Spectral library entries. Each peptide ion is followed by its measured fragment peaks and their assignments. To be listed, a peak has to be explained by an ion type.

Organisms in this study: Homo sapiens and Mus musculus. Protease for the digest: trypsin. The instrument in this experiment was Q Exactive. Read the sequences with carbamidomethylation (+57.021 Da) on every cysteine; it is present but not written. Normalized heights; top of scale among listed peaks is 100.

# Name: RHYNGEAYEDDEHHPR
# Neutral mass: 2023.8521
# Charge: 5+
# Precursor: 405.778
136.076: 79.4% "Y immonium"
175.119: 17.8% "y1"
205.120: 4.0% "y3²⁺"
229.119: 3.3% "b3²⁺"
231.063: 2.8% "internal DD"
272.171: 58.0% "y2"
273.649: 7.1% "y4²⁺"
286.140: 5.1% "b4²⁺"
294.168: 14.2% "b2"
329.165: 8.8% "y5-H2O²⁺"
370.662: 2.5% "b6-NH3²⁺"
409.231: 33.2% "y3"
457.232: 4.5% "b3"
546.292: 4.2% "y4"
571.276: 5.7% "b4"
628.296: 22.9% "b5"
729.343: 26.8% "a6"
739.330: 9.6% "b6-H2O"
757.338: 100.0% "b6"
828.373: 39.6% "b7"
905.385: 42.9% "y7"
1016.421: 31.1% "y8-H2O"
Match probability: 0.99

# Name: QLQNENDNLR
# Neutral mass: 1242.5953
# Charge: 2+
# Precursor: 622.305
158.092: 4.4% "y1-NH3"
175.119: 38.5% "y1"
214.155: 45.0% "a2"
224.139: 39.4% "b2-H2O"
225.123: 24.0% "b2-NH3"
242.150: 15.9% "b2"
243.111: 6.3% "internal QN"
288.205: 16.3% "y2"
352.199: 9.0% "b3-H2O"
353.182: 29.8% "b3-NH3"
402.247: 52.8% "y3"
492.728: 17.2% "y8-H2O²⁺"
517.276: 12.5% "y4"
613.801: 17.9% "precursor-NH3²⁺"
631.316: 68.0% "y5"
760.354: 20.9% "y6"
857.374: 12.5% "y7-NH3"
874.388: 75.4% "y7"
984.450: 18.5% "y8-H2O"
985.437: 52.6% "y8-NH3"
1002.451: 100.0% "y8"
Match probability: 0.99

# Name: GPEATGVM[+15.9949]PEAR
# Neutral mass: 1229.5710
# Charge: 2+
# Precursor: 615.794
155.082: 82.2% "b2"
175.120: 10.9% "y1"
201.087: 14.0% "internal EA"
227.105: 17.8% "internal PE"
246.157: 45.8% "y2"
256.132: 8.2% "a3"
266.113: 9.3% "b3-H2O"
284.124: 40.0% "b3"
438.199: 17.8% "b5-H2O"
472.250: 33.0% "y4"
619.289: 40.5% "y5"
711.376: 100.0% "y7-CH4SO"
775.377: 68.4% "y7"
812.431: 28.4% "y8-CH4SO"
876.429: 85.6% "y8"
Match probability: 0.99